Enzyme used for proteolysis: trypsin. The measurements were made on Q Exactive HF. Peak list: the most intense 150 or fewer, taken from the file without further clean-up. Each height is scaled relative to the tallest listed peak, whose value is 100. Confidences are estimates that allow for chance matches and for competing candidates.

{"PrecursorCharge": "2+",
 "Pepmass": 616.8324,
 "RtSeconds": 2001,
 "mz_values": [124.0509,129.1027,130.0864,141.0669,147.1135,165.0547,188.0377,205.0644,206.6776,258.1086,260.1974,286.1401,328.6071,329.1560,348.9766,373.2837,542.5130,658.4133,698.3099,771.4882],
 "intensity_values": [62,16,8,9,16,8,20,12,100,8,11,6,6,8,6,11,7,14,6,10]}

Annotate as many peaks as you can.
129.1027 (y1-H2O+) | 130.0864 (y1-NH3+) | 141.0669 (b2-CH4SO+) | 147.1135 (y1+) | 205.0644 (b2+) | 260.1974 (y2+) | 286.1401 (internal-GEV) | 373.2837 (y3+) | 658.4133 (y6+) | 771.4882 (y7+)

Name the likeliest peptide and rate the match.
- GM[+15.9949]QELGEVILK - 99%

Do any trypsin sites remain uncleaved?
Zero missed sites.

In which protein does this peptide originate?
Probable glycine dehydrogenase (decarboxylating) subunit 1 (gcvPA, Q8TZJ3), residues 352 to 362.

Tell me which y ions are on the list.
y1, y2, y3, y6 and y7.

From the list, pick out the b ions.
b2.